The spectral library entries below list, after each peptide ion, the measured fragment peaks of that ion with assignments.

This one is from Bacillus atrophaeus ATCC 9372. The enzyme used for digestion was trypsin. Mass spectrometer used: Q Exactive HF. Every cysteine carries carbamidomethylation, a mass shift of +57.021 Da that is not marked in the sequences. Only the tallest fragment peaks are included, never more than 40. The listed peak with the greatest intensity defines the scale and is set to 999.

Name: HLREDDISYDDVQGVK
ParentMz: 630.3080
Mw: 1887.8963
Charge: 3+
mz_array: [130.087,136.076,146.467,147.113,169.307,177.102,246.180,251.103,254.304,303.038,305.951,326.164,371.903,383.678,431.266,490.734,491.234,530.326,568.273,621.770,680.291,705.329,760.373,766.345,832.407,833.394,879.441,923.449,980.452,1010.484]
intensity_array: [149,276,140,242,139,171,138,441,137,200,145,157,161,999,161,169,169,173,172,155,293,178,379,388,269,383,202,183,195,313]
annotation: ["y1-NH3","immonium Y",null,"y1",null,null,"y2","internal SY",null,null,null,"b5^2+",null,"b6^2+","y4",null,null,"y5",null,null,"b11^2+",null,"y7","b6",null,null,"b7","y8",null,"y9"]
Conf.: 99%

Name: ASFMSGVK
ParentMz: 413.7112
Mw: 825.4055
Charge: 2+
mz_array: [60.045,70.066,72.081,74.060,83.061,84.081,86.061,86.097,104.053,113.071,119.086,120.081,129.102,130.086,131.081,136.075,143.118,147.113,159.076,171.113,175.119,201.123,203.117,207.113,235.106,250.914,251.121,279.116,288.133,301.141,303.202,347.174,349.654,383.177,390.235,391.691,404.697,405.190,521.274,668.344]
intensity_array: [122,182,149,72,237,402,105,416,96,226,72,999,218,107,678,97,149,278,469,116,66,118,85,262,117,70,178,105,98,100,162,82,118,162,531,102,160,166,548,292]
annotation: ["immonium S",null,"immonium V",null,null,"immonium K-NH3",null,null,"immonium M",null,null,"immonium F","y1-H2O","y1-NH3","a2",null,null,"y1","b2",null,null,null,null,"internal SF-CO","internal SF",null,"internal FM-CO","internal FM","b3-H2O",null,"y3",null,null,null,"y4",null,null,null,"y5","y6"]
Conf.: 99%

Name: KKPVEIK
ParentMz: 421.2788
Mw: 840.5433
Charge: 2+
mz_array: [62.922,67.824,71.086,84.081,85.102,86.097,92.014,101.108,129.102,130.086,147.113,149.023,257.196,260.196,300.619,326.170,412.768,438.916,439.258,557.261,585.359,592.238]
intensity_array: [47,50,122,999,62,131,50,68,841,68,149,88,118,187,52,224,65,59,63,51,493,63]
annotation: [null,null,null,"immonium K-NH3",null,"immonium L/I",null,"a1","y1-H2O","y1-NH3","y1",null,"b2","y2",null,"internal PVE","parent-NH3^2+",null,"internal PVEI",null,"y5",null]
Conf.: 99%